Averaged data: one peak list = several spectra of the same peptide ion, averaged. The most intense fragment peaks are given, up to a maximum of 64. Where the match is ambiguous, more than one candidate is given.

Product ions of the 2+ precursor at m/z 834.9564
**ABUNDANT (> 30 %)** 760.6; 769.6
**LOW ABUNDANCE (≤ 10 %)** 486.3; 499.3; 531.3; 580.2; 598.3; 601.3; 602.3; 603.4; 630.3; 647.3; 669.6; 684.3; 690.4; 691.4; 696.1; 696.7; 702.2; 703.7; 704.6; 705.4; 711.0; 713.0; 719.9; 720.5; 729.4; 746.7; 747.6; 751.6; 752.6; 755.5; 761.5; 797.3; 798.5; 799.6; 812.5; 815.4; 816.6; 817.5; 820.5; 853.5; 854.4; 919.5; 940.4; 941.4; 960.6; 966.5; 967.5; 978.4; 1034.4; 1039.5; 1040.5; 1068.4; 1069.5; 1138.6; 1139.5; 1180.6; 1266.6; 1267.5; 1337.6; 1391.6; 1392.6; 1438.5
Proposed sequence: KDIEDPEIVVQATVL
Posterior probability: 0.99
PTMs: none; Elemental formula: C74H125N17O26; Calculated mass: 1667.8982 Da; Bonds covered: 7 of 14; From protein: Pyridoxal kinase (Pdxk, O35331); Residues the ladder does not order: K1-D5, P6-I8, T13-V14
Peak labels: 531.3 y5 | 630.3 y6 | 729.4 y7 | 601.3 b5 | 940.4 b8 | 1039.5 b9 | 1138.6 b10 | 1266.6 b11 | 1337.6 b12 | 769.6 b14++ | 711.0 b13-H2O++ | 760.6 b14-H2O++ | 602.3 b5 isotope | 941.4 b8 isotope | 1040.5 b9 isotope | 1139.5 b10 isotope | 1267.5 b11 isotope

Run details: The sample was prepared from Rattus norvegicus. Ions fragmented via CID. Fragment masses are of low resolution, good to about 0.5 m/z.